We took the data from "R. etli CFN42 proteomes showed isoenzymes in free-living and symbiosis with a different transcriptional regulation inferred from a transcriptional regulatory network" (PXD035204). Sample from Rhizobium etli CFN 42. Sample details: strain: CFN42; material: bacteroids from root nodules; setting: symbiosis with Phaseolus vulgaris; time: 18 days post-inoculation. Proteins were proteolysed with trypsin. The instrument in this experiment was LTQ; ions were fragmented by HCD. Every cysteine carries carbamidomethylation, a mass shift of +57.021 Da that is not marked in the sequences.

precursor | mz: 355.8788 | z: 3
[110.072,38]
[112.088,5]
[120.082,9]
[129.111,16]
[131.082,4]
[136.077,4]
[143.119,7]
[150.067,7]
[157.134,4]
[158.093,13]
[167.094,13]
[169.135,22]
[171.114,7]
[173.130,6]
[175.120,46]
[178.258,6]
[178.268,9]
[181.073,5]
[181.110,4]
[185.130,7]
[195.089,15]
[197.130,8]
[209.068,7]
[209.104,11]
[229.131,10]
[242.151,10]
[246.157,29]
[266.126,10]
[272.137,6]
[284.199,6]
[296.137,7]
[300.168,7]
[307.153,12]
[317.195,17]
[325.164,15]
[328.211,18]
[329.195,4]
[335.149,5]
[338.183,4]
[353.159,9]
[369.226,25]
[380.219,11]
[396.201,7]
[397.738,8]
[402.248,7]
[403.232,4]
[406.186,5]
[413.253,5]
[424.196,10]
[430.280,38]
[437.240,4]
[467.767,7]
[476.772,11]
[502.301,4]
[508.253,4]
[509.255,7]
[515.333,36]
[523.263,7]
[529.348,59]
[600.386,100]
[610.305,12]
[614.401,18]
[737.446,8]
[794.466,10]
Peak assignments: [(175.12, "y1 +R"), (246.16, "y2 +A"), (317.20, "y3 +A"), (430.28, "y4 +L"), (529.35, "y5 +V"), (600.39, "y6 +A"), (737.45, "y7 +H"), (369.23, "y7^2"), (794.47, "y8 +G"), (397.74, "y8^2"), (476.77, "y10^2 +GT"), (171.11, "b2 +LG"), (158.09, "y1-NH3"), (229.13, "y2-NH3"), (300.17, "y3-NH3"), (413.25, "y4-NH3"), (467.77, "y10-H2O^2"), (143.12, "a2"), (157.13, "int(LA-CO)"), (167.09, "int(GH-CO)"), (181.11, "int(HA-CO)"), (185.13, "int(LA)"), (195.09, "int(GH)"), (209.10, "int(HA)"), (266.13, "int(GHA)"), (284.20, "int(AVL)"), (296.14, "int(TGH)"), (353.16, "int(GTGH)"), (110.07, "imm(H)"), (112.09, "imm(R-NH3)")]
Call: LGTGHAVLAAR
P(correct): 99%
Mods: none
Theoretical neutral mass: 1064.6091 Da
Precursor mass error: +5.1 ppm
Intensity explained: 63%
Backbone bonds with an ion: 10 of 10
Protein's organism: Rhizobium etli
Observed mass: 1064.615 Da